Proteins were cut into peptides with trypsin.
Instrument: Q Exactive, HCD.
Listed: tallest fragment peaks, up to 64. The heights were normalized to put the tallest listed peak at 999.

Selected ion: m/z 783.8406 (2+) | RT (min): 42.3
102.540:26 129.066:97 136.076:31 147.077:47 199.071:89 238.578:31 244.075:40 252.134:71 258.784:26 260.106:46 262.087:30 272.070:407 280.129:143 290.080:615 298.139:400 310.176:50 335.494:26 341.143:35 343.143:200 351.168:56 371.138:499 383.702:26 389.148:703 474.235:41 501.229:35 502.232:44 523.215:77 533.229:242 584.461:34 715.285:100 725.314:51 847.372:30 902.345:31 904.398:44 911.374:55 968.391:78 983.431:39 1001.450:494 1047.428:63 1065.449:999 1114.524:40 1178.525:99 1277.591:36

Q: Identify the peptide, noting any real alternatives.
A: EC(+57.02)VLPGGETTGDM(+15.99)GK, probability 99%

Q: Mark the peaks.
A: int C(+57.02)V (260.106), a2 (262.087), b2-18 (272.070), b2 (290.080), int PGGE (341.143), y3 (351.168), b3-18 (371.138), b3 (389.148), a4 (474.235), y11-64(2+) (501.229), b4 (502.232), y5 (523.215), y11(2+) (533.229), y7 (725.314), y9-64 (847.372), y10-64 (904.398), y9 (911.374), y10 (968.391), y11-64 (1001.450), y11-18 (1047.428), y11 (1065.449), y12 (1178.525), y13 (1277.591)

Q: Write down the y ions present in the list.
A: y3, y5, y7, y9, y10, y11, y12 and y13.

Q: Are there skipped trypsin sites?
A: Missed sites: 0.

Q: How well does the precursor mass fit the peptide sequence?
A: Calc. m/z 783.8424, error -2.2 ppm.

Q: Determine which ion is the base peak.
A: m/z 1065.449 is assigned as y11, that is, the last 11 residues (PGGETTGDMGK), charge 1+.